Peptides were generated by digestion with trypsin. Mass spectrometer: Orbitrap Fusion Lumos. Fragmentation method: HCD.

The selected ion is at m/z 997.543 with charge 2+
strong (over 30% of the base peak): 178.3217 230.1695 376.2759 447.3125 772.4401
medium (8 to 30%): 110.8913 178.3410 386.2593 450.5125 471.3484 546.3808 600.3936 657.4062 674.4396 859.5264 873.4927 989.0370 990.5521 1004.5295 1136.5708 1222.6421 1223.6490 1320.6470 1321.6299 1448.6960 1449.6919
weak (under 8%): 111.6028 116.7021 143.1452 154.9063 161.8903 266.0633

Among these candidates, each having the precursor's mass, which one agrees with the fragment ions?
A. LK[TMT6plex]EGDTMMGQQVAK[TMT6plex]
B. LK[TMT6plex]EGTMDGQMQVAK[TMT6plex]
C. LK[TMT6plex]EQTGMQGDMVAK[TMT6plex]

Which one? A, LK[TMT6plex]EGDTMMGQQVAK[TMT6plex].

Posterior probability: 99%
Peaks accounted for: 230.1695 (intact tag) | 376.2759 (y1) | 447.3125 (y2) | 471.3484 (b2) | 546.3808 (y3) | 600.3936 (b3) | 657.4062 (b4) | 674.4396 (y4) | 772.4401 (b5) | 859.5264 (y6) | 873.4927 (b6) | 989.0370 (parent-NH3(2+)) | 990.5521 (y7) | 1004.5295 (b7) | 1222.6421 (y9) | 1223.6490 (y9 13C) | 1320.6470 (b10) | 1448.6960 (b11) | 1449.6919 (b11 13C)